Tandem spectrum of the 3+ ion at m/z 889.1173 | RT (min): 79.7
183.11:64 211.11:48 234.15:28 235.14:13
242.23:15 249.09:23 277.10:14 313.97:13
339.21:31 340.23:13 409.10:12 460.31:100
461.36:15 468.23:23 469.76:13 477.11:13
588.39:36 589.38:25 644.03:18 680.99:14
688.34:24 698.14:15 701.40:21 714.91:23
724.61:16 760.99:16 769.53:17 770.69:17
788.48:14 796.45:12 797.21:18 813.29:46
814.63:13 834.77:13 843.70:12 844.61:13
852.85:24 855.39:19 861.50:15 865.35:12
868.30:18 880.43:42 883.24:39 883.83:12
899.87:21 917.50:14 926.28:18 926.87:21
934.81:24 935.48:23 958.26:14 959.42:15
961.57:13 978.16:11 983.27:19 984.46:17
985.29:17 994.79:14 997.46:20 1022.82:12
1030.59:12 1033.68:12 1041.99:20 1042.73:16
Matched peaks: 234.15 = y2, 460.31 = y4, 588.39 = y5, 701.40 = y6, 814.63 = y7, 961.57 = y8, 935.48 = y16^2+, 1041.99 = y18^2+, 211.11 = b2, 339.21 = b3, 468.23 = b4, 997.46 = b9, 688.34 = b12^2+, 788.48 = b14^2+, 852.85 = b15^2+, 983.27 = b17^2+, 796.45 = y7-H2O, 183.11 = a2, 883.24 = precursor-H2O^3+, 461.36 = y4 isotope
Proposed sequence: PLQEDDVAEIQHAEEFLIKPESK
ID confidence: almost certain
Chemical formula: C118H185N29O41; Monoisotopic mass: 2664.3283 Da; Matched intensity: 44%; Bonds covered: 14 of 22; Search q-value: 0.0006; Taxon: Mus musculus; Residues the ladder does not order: P1-L2, D6-V7, A8-E9, I10-H12, A13-E14, P20-E21, S22-K23

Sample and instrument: The biological source of the sample is Mus musculus. Recorded for this sample: material: oncogene-expressing (E1A, HRas G12V) mouse embryonic fibroblasts; genotype: control shRNA (Renilla); medium: DMEM with 10% FBS. Cleavage enzyme: trypsin. Instrument: Orbitrap Eclipse (fragmentation by HCD). Low-resolution MS/MS; allow 0.5 m/z on fragment masses.